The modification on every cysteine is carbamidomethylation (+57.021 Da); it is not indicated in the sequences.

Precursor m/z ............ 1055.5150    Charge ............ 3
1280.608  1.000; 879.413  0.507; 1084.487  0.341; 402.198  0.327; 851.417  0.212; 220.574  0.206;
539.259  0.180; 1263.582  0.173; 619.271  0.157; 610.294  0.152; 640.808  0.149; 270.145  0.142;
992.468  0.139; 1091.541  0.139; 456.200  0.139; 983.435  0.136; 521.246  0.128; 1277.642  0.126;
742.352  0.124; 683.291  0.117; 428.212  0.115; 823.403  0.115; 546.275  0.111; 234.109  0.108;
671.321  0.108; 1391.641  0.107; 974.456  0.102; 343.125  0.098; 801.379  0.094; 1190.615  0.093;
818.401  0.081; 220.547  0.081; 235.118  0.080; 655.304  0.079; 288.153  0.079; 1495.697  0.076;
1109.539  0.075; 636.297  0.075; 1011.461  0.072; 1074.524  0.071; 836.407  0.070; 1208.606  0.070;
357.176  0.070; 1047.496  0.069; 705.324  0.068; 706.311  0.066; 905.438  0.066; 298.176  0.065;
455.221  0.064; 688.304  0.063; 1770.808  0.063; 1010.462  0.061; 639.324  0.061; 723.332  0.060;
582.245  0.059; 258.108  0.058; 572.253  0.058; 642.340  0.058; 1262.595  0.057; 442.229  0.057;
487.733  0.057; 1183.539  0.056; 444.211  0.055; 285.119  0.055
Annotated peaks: [(234.109, "y2"), (235.118, "internal HP"), (270.145, "internal PAT"), (285.119, "b3-H2O"), (288.153, "internal SLS"), (298.176, "internal PVT"), (343.125, "b4-NH3"), (402.198, "y4"), (455.221, "b5-H2O"), (456.200, "b5-NH3"), (521.246, "y5-H2O"), (539.259, "y5"), (572.253, "internal PVTCN"), (610.294, "y6"), (619.271, "b6-NH3"), (636.297, "b6"), (640.808, "y12++"), (671.321, "internal PVTCNV"), (705.324, "b7-H2O"), (706.311, "b7-NH3"), (723.332, "b7"), (818.401, "b8-H2O"), (823.403, "y8"), (836.407, "b8"), (905.438, "b9-H2O"), (983.435, "y9"), (992.468, "b10-H2O"), (1010.462, "b10"), (1011.461, "b10 13C"), (1084.487, "y10"), (1091.541, "b11-H2O"), (1109.539, "b11"), (1183.539, "y11"), (1190.615, "b12-H2O"), (1208.606, "b12"), (1262.595, "y12-H2O"), (1263.582, "y12-NH3"), (1277.642, "b13-H2O"), (1280.608, "y12"), (1391.641, "y13-NH3"), (1495.697, "y14"), (1770.808, "y17")]
Top hit: QSSGLYSLSSVVSVTSSSQPVTCNVAHPATN
Conf.: firm
Chemical formula: C132H214N38O50S
Calculated monoisotopic mass: 3163.5092 Da
Bonds covered: 17 of 30
Cleavage: one end was not made by the enzyme
Residues the ladder does not order: Q1-Y6, S13-V14, T15-S17, S18-Q19, N24-V25, P28-A29, T30-N31

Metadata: The biological source of the sample is Plasmodium falciparum 3D7. Saponin-isolated parasites lysed in NP-40 buffer, anti-HA immunoprecipitation with protein A/G beads, SDS elution, in-gel stacking, trypsin digestion; LC-MS/MS on Q Exactive HF with HCD fragmentation. Recorded for this sample: material: asexual blood-stage parasites (saponin-isolated); extract: anti-HA immunoprecipitate. The sample was digested using trypsin. Data were collected with HCD fragmentation on Q Exactive HF.